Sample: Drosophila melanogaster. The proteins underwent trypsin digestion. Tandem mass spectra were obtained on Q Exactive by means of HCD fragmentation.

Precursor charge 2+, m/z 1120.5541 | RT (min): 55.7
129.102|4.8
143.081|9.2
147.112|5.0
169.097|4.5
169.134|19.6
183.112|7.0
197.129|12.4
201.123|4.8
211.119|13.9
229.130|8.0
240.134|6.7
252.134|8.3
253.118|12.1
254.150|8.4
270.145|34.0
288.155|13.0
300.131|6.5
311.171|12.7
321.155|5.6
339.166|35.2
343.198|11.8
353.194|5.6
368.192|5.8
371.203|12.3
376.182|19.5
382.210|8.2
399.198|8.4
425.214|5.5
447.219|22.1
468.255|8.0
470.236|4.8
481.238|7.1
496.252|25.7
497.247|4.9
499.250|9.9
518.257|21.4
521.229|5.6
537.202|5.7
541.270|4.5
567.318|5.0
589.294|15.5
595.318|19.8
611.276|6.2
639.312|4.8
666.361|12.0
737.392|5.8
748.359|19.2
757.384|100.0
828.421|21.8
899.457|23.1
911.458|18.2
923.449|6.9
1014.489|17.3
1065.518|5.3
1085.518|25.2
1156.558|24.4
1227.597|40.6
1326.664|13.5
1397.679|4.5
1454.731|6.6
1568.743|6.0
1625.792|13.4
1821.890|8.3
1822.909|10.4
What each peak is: 757.38 [y9], 1227.60 [y15], 270.15 [b3-H2O], 1085.52 [y13], 1156.56 [y14], 899.46 [y11], 447.22 [y5], 828.42 [y10], 518.26 [y6], 169.13 [internal PV-CO], 376.18 [y4], 911.46 [y23++], 1014.49 [y12], 589.29 [y7], 1326.66 [y16], 1625.79 [y21], 288.16 [b3], 311.17 [internal PVGG], 197.13 [internal PV], 143.08 [internal AA], 254.15 [internal PVG], 382.21 [internal PAAAA], 183.11 [b2-H2O], 240.13 [internal AAP], 1454.73 [y18], 368.19 [internal PVGGG], 425.21 [internal PVGGGG], 147.11 [y1], 201.12 [b2], 129.10 [y1-H2O], 169.10 [internal AP]
Rank 1: LSSMPVGGGGAVAAADAAPAAAAGGDK
Est. probability: 99%
Modified residues: none; Monoisotopic mass: 2239.0903 Da; Precursor mass error: +1.5 ppm; Bonds covered: 18 of 26; Neutral mass: 2239.094 Da; Order not shown by the fragments: L1-S2, P5-V6, G10-A11, P19-A20, G24-D26